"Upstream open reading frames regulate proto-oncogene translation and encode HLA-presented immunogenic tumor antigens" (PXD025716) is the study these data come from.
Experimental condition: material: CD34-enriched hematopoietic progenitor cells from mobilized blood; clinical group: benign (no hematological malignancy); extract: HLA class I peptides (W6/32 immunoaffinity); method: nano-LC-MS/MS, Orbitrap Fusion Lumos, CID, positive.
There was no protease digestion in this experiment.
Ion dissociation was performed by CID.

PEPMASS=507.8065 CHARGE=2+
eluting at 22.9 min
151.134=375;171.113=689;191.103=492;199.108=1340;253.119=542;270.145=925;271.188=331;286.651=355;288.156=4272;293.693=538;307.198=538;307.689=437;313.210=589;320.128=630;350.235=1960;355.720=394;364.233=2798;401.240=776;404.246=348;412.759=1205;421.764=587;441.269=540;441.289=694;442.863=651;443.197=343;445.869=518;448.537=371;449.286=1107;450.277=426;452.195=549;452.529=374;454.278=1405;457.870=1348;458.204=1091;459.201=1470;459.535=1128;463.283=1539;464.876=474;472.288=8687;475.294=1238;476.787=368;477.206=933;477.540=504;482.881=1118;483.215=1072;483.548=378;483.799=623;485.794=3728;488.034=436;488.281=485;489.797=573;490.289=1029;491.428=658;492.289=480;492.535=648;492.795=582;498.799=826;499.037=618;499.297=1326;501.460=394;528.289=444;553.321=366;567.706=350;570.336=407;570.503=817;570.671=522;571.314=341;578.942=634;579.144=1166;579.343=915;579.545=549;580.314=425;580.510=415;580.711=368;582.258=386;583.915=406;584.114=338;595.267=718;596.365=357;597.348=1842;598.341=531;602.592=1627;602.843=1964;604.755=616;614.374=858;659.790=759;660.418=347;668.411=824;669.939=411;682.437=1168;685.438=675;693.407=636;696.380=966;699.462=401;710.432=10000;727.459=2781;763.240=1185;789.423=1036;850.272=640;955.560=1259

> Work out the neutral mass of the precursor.
It is 1013.598 Da, since (m/z − 1.00728) × 2 gives that value.

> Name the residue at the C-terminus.
Alanine (A)

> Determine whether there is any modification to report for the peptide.
Negative.

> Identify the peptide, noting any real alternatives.
- RRSTILPTA: high

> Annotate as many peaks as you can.
191.103	y2
270.145	y3-H2O
288.156	y3
307.689	b5^2
313.210	b2
355.720	b6-NH3^2
364.233	b6^2
401.240	y4
404.246	b7-NH3^2
412.759	b7^2
454.278	b8-H2O^2
463.283	b8^2
498.799	precursor-H2O^2
499.297	precursor-NH3^2
596.365	b5-H2O
597.348	b5-NH3
614.374	b5
699.462	a6
710.432	b6-NH3
727.459	b6

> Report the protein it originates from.
Versican core protein (VCAN, P13611), residues 2056 to 2064.